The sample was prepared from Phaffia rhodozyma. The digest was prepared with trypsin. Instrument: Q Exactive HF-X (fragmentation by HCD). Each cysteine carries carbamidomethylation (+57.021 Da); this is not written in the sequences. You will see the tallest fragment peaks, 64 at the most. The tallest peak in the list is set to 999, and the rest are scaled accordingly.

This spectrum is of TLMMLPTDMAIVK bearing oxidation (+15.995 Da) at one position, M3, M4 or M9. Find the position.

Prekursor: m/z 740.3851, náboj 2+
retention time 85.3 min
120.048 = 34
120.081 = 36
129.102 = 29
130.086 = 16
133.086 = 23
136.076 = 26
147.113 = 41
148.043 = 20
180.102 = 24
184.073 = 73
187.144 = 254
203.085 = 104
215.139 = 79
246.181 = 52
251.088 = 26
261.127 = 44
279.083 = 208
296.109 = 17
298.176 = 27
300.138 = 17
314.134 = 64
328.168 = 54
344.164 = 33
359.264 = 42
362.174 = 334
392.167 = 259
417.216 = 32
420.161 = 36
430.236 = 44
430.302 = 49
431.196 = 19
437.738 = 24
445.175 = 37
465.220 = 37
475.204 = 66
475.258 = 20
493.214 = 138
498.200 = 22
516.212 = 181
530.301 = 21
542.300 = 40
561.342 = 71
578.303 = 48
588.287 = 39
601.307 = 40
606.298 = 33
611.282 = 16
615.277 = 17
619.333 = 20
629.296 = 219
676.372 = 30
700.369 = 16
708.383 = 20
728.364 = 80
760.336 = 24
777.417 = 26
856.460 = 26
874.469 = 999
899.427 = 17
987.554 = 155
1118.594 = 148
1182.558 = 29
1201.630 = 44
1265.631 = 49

M3 carries the modification: TLM(ox)MLPTDMAIVK. What is seen for b3+ at 362.174 and y10+ at 1118.594 fits M3 and does not fit M4. A modification at M3 accounts for b3+ at 362.174, y8+ at 874.469 and y9+ at 987.554, whereas one at M9 does not.

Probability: 99%
Labelled peaks: y8+ (874.469), b3+ (362.174), internal-LM(ox)M (392.167), a2+ (187.144), internal-PTDMAI (629.296), internal-M(ox)M (279.083), internal-PTDMA (516.212), y9+ (987.554), y10+ (1118.594), b4+ (493.214), internal-MA (203.085), b2+ (215.139), y5+ (561.342), b4-H2O+ (475.204), internal-PTD (314.134), y2+ (246.181), y11+ (1265.631), y4+ (430.302), a5+ (578.303), y11-CH4SO+ (1201.630), internal-LM(ox) (261.127), y3+ (359.264), y1+ (147.113), b5-CH4SO+ (542.300), b5-H2O+ (588.287), internal-PTDM (445.175), a4+ (465.220), b5+ (606.298), b3-H2O+ (344.164), y6+ (676.372), y1-H2O+ (129.102), b3-CH4SO+ (298.176), y8-H2O+ (856.460), internal-M(ox)M-CO (251.088), y7+ (777.417), y8++ (437.738), prec-CH4SO++ (708.383), internal-DMAI (431.196), y1-NH3+ (130.086)